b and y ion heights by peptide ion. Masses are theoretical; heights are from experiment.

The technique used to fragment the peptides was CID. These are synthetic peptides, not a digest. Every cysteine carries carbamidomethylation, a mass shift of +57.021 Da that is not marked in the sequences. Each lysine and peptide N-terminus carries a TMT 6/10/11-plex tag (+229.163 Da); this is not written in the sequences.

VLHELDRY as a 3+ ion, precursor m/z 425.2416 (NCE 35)
1) (182.081 60) <y1>
2) (283.650 10) <y4(2+)>
3) (290.194 919) <b3(2+)>
4) (329.239 110) <b1>
5) (338.182 170) <y2>
6) (354.716 959) <b4(2+)>
7) (411.258 190) <b5(2+)>
8) (416.701 190) <y6(2+)>
9) (442.323 999) <b2>
10) (453.209 230) <y3>
11) (468.771 120) <b6(2+)>
12) (473.243 20) <y7(2+)>
13) (546.822 60) <b7(2+)>
14) (566.293 719) <y4>
15) (579.382 280) <b3>
16) (695.336 729) <y5>
17) (708.424 10) <b4>

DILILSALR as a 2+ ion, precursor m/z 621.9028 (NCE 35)
1) (175.119 50) <y1>
2) (288.203 30) <y2>
3) (345.197 829) <b1>
4) (359.240 50) <y3>
5) (446.272 190) <y4>
6) (458.281 470) <b2>
7) (559.356 350) <y5>
8) (571.365 799) <b3>
9) (672.440 420) <y6>
10) (684.449 999) <b4>
11) (785.524 669) <y7>
12) (797.533 569) <b5>
13) (884.565 290) <b6>
14) (898.608 749) <y8>
15) (955.603 310) <b7>
16) (1068.687 310) <b8>

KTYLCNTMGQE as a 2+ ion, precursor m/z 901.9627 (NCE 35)
1) (464.181 10) <y4>
2) (562.831 30) <b5(2+)>
3) (565.229 30) <y5>
4) (587.428 80) <b1>
5) (619.852 200) <b6(2+)>
6) (670.376 490) <b7(2+)>
7) (688.476 40) <b2>
8) (735.896 390) <b8(2+)>
9) (764.407 440) <b9(2+)>
10) (828.436 999) <b10(2+)>
11) (839.302 40) <y7>
12) (851.539 90) <b3>
13) (952.386 20) <y8>
14) (964.623 140) <b4>
15) (1124.654 50) <b5>
16) (1216.497 10) <y10>
17) (1238.697 80) <b6>
18) (1339.744 60) <b7>
19) (1470.785 30) <b8>
20) (1527.806 40) <b9>

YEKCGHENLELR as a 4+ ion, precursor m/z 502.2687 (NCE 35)
1) (175.119 40) <y1>
2) (288.203 509) <y2>
3) (376.514 10) <y9(3+)>
4) (411.887 420) <b6(3+)>
5) (417.246 120) <y3>
6) (440.271 60) <b3(2+)>
7) (454.901 340) <b7(3+)>
8) (455.741 270) <y7(2+)>
9) (484.251 40) <y8(2+)>
10) (492.915 390) <b8(3+)>
11) (520.286 60) <b4(2+)>
12) (522.276 60) <b2>
13) (530.330 360) <y4>
14) (538.614 20) <y11(3+)>
15) (548.797 280) <b5(2+)>
16) (564.267 130) <y9(2+)>
17) (573.624 999) <b10(3+)>
18) (611.319 20) <b11(3+)>
19) (617.326 500) <b6(2+)>
20) (644.373 280) <y5>
21) (681.847 40) <b7(2+)>
22) (738.869 50) <b8(2+)>
23) (773.415 180) <y6>
24) (795.411 10) <b9(2+)>
25) (859.932 10) <b10(2+)>

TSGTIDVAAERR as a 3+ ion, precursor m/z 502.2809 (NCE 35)
1) (175.119 120) <y1>
2) (230.635 40) <y3(2+)>
3) (266.154 30) <y4(2+)>
4) (301.672 40) <y5(2+)>
5) (331.218 70) <b1>
6) (351.206 999) <y6(2+)>
7) (408.720 40) <y7(2+)>
8) (418.250 30) <b2>
9) (460.263 110) <y3>
10) (465.262 40) <y8(2+)>
11) (475.271 80) <b3>
12) (515.786 40) <y9(2+)>
13) (531.300 80) <y4>
14) (544.296 70) <y10(2+)>
15) (576.319 130) <b4>
16) (587.811 50) <y11(2+)>
17) (602.337 80) <y5>
18) (665.862 250) <b11(2+)>
19) (689.403 70) <b5>
20) (701.405 20) <y6>
21) (804.430 529) <b6>
22) (903.498 30) <b7>
23) (974.536 10) <b8>
24) (1045.573 10) <b9>
25) (1174.615 120) <y11>

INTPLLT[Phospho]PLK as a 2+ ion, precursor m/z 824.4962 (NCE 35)
1) (343.254 100) <b1>
2) (376.276 150) <y1>
3) (457.297 50) <b2>
4) (489.360 10) <y2>
5) (558.345 130) <b3>
6) (586.413 999) <y3>
7) (653.373 10) <y9(2+)>
8) (767.427 80) <y4>
9) (768.482 70) <b5>
10) (880.511 20) <y5>
11) (881.566 110) <b6>
12) (993.595 60) <y6>
13) (1090.647 70) <y7>
14) (1191.695 10) <y8>
15) (1272.717 60) <b9>
16) (1305.738 30) <y9>

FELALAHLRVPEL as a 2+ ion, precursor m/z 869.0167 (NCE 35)
1) (358.197 30) <y3>
2) (377.239 40) <b1>
3) (457.266 20) <y4>
4) (506.281 190) <b2>
5) (524.319 10) <y9(2+)>
6) (559.838 10) <y10(2+)>
7) (562.837 30) <b8(2+)>
8) (613.367 80) <y5>
9) (616.380 30) <y11(2+)>
10) (619.365 140) <b3>
11) (640.887 430) <b9(2+)>
12) (680.901 20) <y12(2+)>
13) (690.402 440) <b4>
14) (726.451 100) <y6>
15) (738.948 240) <b11(2+)>
16) (803.486 999) <b5>
17) (863.510 20) <y7>
18) (874.524 100) <b6>
19) (934.547 170) <y8>
20) (1011.582 70) <b7>
21) (1047.631 110) <y9>
22) (1118.668 120) <y10>
23) (1124.667 70) <b8>
24) (1231.752 90) <y11>
25) (1280.768 30) <b9>
26) (1360.795 50) <y12>
27) (1379.836 50) <b10>

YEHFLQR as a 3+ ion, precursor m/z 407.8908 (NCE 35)
1) (175.119 70) <y1>
2) (282.169 110) <y4(2+)>
3) (303.178 230) <y2>
4) (330.171 999) <b3(2+)>
5) (350.698 160) <y5(2+)>
6) (393.234 50) <b1>
7) (416.262 729) <y3>
8) (460.247 80) <b5(2+)>
9) (522.276 669) <b2>
10) (524.277 90) <b6(2+)>
11) (563.330 929) <y4>
12) (659.335 569) <b3>
13) (700.389 10) <y5>
14) (806.403 10) <b4>

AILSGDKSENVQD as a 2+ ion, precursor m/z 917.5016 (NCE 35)
1) (301.207 80) <b1>
2) (414.291 140) <b2>
3) (527.375 150) <b3>
4) (572.361 60) <b7(2+)>
5) (614.407 80) <b4>
6) (615.877 60) <b8(2+)>
7) (671.429 80) <b5>
8) (680.398 180) <b9(2+)>
9) (737.419 659) <b10(2+)>
10) (786.456 999) <b6>
11) (786.953 400) <b11(2+)>
12) (850.983 989) <b12(2+)>
13) (1048.547 420) <y7>
14) (1143.714 40) <b7>
15) (1163.574 30) <y8>
16) (1220.596 110) <y9>
17) (1230.746 20) <b8>
18) (1307.628 170) <y10>
19) (1359.788 30) <b9>
20) (1420.712 120) <y11>
21) (1473.831 20) <b10>
22) (1533.796 70) <y12>
23) (1572.900 20) <b11>

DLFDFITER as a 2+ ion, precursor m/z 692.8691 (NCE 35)
1) (304.162 10) <y2>
2) (345.197 160) <b1>
3) (405.209 20) <y3>
4) (458.281 80) <b2>
5) (518.293 20) <y4>
6) (605.350 80) <b3>
7) (665.362 969) <y5>
8) (720.377 999) <b4>
9) (780.389 60) <y6>
10) (867.445 210) <b5>
11) (927.457 90) <y7>
12) (980.529 170) <b6>
13) (1040.541 150) <y8>
14) (1081.577 50) <b7>
15) (1210.619 100) <b8>

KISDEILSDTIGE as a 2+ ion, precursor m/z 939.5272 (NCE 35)
1) (572.853 267) <b6(2+)>
2) (587.428 70) <b1>
3) (621.273 23) <y6>
4) (629.395 418) <b7(2+)>
5) (672.911 139) <b8(2+)>
6) (700.512 58) <b2>
7) (730.424 999) <b9(2+)>
8) (734.357 23) <y7>
9) (780.948 697) <b10(2+)>
10) (787.544 23) <b3>
11) (837.490 453) <b11(2+)>
12) (847.441 12) <y8>
13) (866.001 325) <b12(2+)>
14) (902.571 244) <b4>
15) (976.483 12) <y9>
16) (1031.614 105) <b5>
17) (1144.698 186) <b6>
18) (1257.782 209) <b7>
19) (1344.814 46) <b8>
20) (1459.841 58) <b9>
21) (1560.889 23) <b10>